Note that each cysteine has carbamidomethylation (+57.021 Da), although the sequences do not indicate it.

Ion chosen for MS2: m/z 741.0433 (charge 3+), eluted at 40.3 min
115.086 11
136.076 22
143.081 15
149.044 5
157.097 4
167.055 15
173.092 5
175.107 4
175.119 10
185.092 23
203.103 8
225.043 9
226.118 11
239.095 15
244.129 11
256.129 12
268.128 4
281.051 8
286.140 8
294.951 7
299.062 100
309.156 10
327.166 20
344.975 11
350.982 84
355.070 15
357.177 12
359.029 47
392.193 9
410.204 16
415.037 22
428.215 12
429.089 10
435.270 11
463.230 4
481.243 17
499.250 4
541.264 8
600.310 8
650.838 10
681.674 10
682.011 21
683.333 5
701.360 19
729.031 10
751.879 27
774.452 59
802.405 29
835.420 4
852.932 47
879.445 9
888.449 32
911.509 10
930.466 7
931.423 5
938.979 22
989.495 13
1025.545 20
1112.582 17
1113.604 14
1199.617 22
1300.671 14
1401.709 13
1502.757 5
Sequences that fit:
1) AATTTATTTTTSSGGHPLEFLR [0.99]
Chemical formula: C94H153N27O35 | Calculated mass: 2220.1022 Da | Precursor mass error: +2.6 ppm | Cleavages seen: 16 of 21 | Organism: Homo sapiens | Measured neutral mass: 2220.108 Da
Ion assignments: y1 at 175.119, y3 at 435.270, y6 at 774.452, y7 at 911.509, y9 at 1025.545, y10 at 1112.582, y11 at 1199.617, y11(2+) at 600.310, y12 at 1300.671, y12(2+) at 650.838, y13 at 1401.709, y13(2+) at 701.360, y14 at 1502.757, y14(2+) at 751.879, y15(2+) at 802.405, y16(2+) at 852.932, y17(2+) at 888.449, y18(2+) at 938.979, y19(2+) at 989.495, b2 at 143.081, b3 at 244.129, y17-H2O(2+) at 879.445, y18-NH3(2+) at 930.466, b3-H2O at 226.118, b4-H2O at 327.166, b5-H2O at 428.215, b6-H2O at 499.250, a2 at 115.086, internal-AT at 173.092, internal-TT-CO at 175.107, internal-TT-H2O at 185.092, internal-TT at 203.103

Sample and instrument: The specimen is from Homo sapiens. Frag. method: HCD.